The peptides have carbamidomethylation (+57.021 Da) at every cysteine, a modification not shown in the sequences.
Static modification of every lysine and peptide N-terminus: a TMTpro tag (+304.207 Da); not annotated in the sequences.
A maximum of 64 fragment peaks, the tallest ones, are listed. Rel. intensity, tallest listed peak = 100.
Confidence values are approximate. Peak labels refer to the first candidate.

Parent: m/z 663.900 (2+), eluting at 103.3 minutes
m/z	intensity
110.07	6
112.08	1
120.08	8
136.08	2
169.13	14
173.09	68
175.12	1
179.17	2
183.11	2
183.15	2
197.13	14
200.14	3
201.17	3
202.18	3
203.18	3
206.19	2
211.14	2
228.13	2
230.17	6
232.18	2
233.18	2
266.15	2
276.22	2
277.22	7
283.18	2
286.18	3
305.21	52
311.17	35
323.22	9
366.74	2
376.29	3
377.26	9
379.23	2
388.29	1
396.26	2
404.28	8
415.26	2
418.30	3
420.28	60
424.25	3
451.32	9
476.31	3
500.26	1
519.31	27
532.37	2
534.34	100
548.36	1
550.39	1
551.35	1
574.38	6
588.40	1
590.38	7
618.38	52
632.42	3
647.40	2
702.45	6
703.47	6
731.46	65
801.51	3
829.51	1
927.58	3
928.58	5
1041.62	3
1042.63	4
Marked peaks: 173.09 = y2 +PG, 286.18 = y3 +L, 404.28 = b1 +V, 519.31 = b2 +D, 618.38 = b3 +V, 731.46 = b4 +I, 927.58 = b6 +PV, 1041.62 = b7 +N, 376.29 = a1, 590.38 = a3, 703.47 = a4, 311.17 = int PVN, 424.25 = int IPVN, 305.21 = intact tag
Match: VDVIPVNLPG, probability 99%
Modifications: only the fixed ones
Molecular formula: C55[13C]7H104N12[15N]2O17
Intensity explained: 50%
Backbone bonds with an ion: 7 of 9
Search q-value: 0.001
Protein match: Fibronectin (FN1, P02751)
Protein positions: 939-948
Organism: Homo sapiens
Neutral mass: 1325.785 Da
Cleavage: one end was not made by the enzyme
Order taken from the database: P5-V6, P9-G10

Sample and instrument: The sample analysed here came from Homo sapiens. Protease used: trypsin. Spectra were recorded on Orbitrap Exploris 480 using HCD fragmentation.